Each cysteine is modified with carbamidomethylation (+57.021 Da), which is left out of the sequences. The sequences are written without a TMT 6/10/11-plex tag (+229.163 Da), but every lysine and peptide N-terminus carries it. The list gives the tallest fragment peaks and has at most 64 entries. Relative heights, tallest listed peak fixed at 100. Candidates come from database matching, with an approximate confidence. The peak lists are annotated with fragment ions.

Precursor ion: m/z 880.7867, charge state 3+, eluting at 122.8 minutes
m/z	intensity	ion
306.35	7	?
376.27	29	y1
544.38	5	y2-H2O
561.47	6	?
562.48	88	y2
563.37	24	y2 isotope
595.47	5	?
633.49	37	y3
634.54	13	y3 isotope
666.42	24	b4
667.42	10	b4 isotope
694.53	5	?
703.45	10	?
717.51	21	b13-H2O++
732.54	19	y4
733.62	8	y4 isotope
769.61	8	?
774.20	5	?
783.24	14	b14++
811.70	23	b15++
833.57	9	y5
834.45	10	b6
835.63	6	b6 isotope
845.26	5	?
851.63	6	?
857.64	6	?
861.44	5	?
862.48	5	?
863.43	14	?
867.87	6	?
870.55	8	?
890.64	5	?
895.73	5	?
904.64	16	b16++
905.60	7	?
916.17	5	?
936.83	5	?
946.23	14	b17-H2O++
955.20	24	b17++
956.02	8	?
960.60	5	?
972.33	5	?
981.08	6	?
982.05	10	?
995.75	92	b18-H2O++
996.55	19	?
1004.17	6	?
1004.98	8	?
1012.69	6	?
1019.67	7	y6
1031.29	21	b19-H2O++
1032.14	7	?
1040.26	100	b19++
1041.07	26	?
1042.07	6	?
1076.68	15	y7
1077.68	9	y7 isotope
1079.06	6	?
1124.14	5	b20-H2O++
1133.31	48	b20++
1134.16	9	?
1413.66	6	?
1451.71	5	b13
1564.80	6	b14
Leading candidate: YDSAPATDGS[Formyl]GTALGWTVAWK (25%); or YDSAPAT[Formyl]DGSGTALGWTVAWK (25%); or YDSAPATDGSGT[Formyl]ALGWTVAWK (20%); or YDS[Formyl]APATDGSGTALGWTVAWK (10%); or another sequence or form (20%)
The fragments leave the site open.
Organism: Streptomyces avidinii

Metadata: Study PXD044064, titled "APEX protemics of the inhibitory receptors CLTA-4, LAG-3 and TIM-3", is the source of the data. Organism of origin: Mus musculus. Conditions of this sample: strain: CL4 TCR transgenic BALB/c; material: CD8+ cytotoxic T cells; medium: IL-2 medium; extract: streptavidin pull-down of APEX2 biotinylated proteins. Peptides were generated by digestion with trypsin. Precursors were fragmented using CID; instrument: Orbitrap Fusion. Low-resolution MS/MS; allow 0.5 m/z on fragment masses.